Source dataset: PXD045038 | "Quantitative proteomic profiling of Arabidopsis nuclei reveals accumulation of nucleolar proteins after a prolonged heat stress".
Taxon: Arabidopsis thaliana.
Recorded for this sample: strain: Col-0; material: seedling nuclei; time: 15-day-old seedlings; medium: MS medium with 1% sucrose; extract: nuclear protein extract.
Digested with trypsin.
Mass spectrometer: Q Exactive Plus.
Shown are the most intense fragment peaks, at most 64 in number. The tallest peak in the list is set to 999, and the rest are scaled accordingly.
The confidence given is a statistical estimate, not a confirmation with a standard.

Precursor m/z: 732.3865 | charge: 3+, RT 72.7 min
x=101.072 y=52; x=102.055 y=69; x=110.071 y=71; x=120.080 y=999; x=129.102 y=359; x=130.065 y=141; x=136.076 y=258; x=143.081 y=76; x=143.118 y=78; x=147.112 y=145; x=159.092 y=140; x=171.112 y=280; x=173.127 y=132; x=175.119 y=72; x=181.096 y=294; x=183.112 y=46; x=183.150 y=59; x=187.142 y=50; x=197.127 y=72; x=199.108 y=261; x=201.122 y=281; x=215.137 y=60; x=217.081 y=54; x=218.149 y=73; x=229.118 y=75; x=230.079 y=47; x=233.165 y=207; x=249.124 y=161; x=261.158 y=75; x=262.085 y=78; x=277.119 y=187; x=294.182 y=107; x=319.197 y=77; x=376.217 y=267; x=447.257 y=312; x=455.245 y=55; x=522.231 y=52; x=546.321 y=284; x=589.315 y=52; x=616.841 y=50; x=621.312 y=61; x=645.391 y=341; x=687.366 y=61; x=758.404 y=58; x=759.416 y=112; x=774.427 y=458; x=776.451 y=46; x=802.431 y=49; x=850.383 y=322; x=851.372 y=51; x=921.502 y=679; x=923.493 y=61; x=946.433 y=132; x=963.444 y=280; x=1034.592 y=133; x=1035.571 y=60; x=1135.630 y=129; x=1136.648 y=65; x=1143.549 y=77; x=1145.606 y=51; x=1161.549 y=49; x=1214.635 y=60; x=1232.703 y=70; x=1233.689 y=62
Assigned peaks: 102.06 = imm E, 120.08 = imm F, 129.10 = y1-H2O, 143.12 = int VA-CO, 147.11 = y1, 171.11 = int VA, 181.10 = int PT-H2O, 187.14 = int TI-CO, 197.13 = int TI-H2O, 199.11 = int PT, 201.12 = y2-NH3, 215.14 = int TI, 218.15 = y2, 229.12 = int DL, 233.17 = a2, 249.12 = int FE-CO, 261.16 = b2, 262.09 = int NM(ox), 277.12 = int FE, 319.20 = y3, 376.22 = y4, 447.26 = y5, 522.23 = b4, 546.32 = y6, 616.84 = y12++, 621.31 = b5, 645.39 = y7, 687.37 = int PTIFEV, 774.43 = y8, 850.38 = b7, 921.50 = y9, 946.43 = b8-NH3, 963.44 = b8, 1034.59 = y10, 1135.63 = y11, 1143.55 = b10-H2O, 1161.55 = b10, 1232.70 = y12
Plausible peptides:
1) LFNM(ox)VNDLPTIFEVVAGTAK | secure, 99%
Monoisotopic mass: 2194.1344 Da
Error: +1.5 ppm
Bond coverage: 16 of 19
Observed mass: 2194.138 Da
Order not shown by the fragments: L1-F2, N3-M4, N6-D7